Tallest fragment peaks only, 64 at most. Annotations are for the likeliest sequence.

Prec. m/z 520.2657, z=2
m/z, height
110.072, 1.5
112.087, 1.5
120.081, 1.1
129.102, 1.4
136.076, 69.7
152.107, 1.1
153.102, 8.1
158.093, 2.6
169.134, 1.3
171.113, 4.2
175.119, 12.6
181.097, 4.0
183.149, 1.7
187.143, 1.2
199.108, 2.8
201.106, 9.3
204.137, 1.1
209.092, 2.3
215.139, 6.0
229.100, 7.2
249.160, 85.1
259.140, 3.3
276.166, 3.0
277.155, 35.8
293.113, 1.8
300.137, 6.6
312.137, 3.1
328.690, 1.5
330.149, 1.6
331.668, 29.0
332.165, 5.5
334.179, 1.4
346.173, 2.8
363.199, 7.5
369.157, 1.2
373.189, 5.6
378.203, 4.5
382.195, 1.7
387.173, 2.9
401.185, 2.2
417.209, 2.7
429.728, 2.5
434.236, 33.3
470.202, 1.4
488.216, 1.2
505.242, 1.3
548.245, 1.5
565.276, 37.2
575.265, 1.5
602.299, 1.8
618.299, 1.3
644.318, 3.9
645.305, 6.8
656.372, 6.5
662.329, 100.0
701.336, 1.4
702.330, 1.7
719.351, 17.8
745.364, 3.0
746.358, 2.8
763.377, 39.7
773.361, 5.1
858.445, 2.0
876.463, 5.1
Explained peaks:
mz,ion
175.119,y1 +R
276.166,y2 +T
363.199,y3 +S
434.236,y4 +A
565.276,y5 +M
662.329,y6 +P
331.668,y6++
763.377,y7 +T
382.195,y7++
876.463,y8 +L
277.155,b2 +YL
378.203,b3 +T
158.093,y1-NH3
346.173,y3-NH3
417.209,y4-NH3
548.245,y5-NH3
644.318,y6-H2O
645.305,y6-NH3
745.364,y7-H2O
373.189,y7-H2O++
858.445,y8-H2O
429.728,y8-H2O++
746.358,b7-H2O
249.160,a2
171.113,int(TP-CO)
181.097,int(TP-H2O)
187.143,int(LT-CO)
199.108,int(TP)
201.106,int(PM-CO)
215.139,int(LT)
229.100,int(PM)
300.137,int(PMA)
312.137,int(TPM-H2O)
330.149,int(TPM)
387.173,int(PMAS)
401.185,int(TPMA)
488.216,int(PMAST)
112.087,immonium R-NH3
136.076,immonium Y
Rank 1: YLTPMASTR
Confidence: 99%
Mods: none
Chemical formula: C45H74N12O14S
Intensity explained: 88%
Bonds covered: 8 of 8
Residues the ladder does not order: none

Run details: The sample: run type: standard. Method used for fragmentation: HCD. Origin: chemical peptide synthesis.